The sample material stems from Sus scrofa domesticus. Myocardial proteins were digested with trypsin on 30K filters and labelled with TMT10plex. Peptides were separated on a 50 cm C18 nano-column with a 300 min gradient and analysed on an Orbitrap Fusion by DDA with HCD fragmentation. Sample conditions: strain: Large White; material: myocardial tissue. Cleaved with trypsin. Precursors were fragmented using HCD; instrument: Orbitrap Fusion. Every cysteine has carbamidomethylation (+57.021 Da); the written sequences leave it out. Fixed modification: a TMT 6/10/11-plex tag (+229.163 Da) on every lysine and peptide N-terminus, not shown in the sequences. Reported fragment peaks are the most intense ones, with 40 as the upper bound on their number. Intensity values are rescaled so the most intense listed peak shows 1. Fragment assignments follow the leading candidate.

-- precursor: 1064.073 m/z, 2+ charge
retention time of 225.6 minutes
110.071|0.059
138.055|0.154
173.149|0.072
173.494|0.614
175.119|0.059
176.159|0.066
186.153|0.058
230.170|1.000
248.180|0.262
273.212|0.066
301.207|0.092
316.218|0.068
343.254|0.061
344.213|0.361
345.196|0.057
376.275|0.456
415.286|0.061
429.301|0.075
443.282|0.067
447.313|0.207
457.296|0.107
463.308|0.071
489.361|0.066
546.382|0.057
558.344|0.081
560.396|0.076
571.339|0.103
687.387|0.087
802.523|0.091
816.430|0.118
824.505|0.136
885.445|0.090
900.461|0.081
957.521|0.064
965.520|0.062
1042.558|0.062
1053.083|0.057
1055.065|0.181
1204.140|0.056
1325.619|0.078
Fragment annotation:
ion	m/z
y1 +K	376.275
y2 +A	447.313
y3 +I	560.396
y5 +E[Cation:Na]I	824.505
b1 +N	344.213
b2 +L	457.296
b3 +T	558.344
b4 +E	687.387
b5 +E	816.430
a1	316.218
a2	429.301
precursor-H2O²⁺	1055.065
intact tag	230.170
Matches:
1. NLTEEMAGLDEIIAK and a sodium ion in place of a proton (+21.982 Da), position not fixed by the fragments - highly likely
Measured neutral mass: 2126.131 Da